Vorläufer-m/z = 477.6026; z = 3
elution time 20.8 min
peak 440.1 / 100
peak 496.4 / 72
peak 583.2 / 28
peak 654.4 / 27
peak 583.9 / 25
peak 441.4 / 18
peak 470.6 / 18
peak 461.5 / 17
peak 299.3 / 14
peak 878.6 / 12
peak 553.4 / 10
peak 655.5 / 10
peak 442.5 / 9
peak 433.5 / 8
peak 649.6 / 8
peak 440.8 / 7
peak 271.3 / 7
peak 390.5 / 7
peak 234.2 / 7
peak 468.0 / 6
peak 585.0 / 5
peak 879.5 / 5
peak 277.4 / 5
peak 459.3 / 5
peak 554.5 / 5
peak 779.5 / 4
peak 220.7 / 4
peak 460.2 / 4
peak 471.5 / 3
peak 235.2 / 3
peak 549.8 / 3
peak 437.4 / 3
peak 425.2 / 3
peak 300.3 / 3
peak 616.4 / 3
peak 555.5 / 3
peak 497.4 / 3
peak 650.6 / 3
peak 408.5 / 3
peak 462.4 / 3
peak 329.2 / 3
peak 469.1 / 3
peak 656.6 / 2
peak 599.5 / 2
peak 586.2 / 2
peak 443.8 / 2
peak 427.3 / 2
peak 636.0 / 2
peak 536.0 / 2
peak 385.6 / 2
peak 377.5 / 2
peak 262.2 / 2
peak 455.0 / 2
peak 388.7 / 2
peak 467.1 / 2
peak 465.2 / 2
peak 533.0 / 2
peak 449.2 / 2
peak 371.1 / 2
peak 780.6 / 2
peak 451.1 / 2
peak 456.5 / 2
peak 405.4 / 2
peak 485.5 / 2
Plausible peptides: not identified

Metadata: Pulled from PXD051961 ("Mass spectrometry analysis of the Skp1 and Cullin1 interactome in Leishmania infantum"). Sample origin: Leishmania infantum. Conditions of this sample: material: promastigote cells; genotype: 3xmyc-mCherry::SKP1 tagged; treatment: anti-myc pull-down, bait SKP1; extract: anti-myc immunoprecipitate, on-bead tryptic digest. Proteins were digested with trypsin. Note that the data were acquired on LTQ Orbitrap Velos with CID fragmentation. MS2 resolution: low (0.5 m/z tolerance).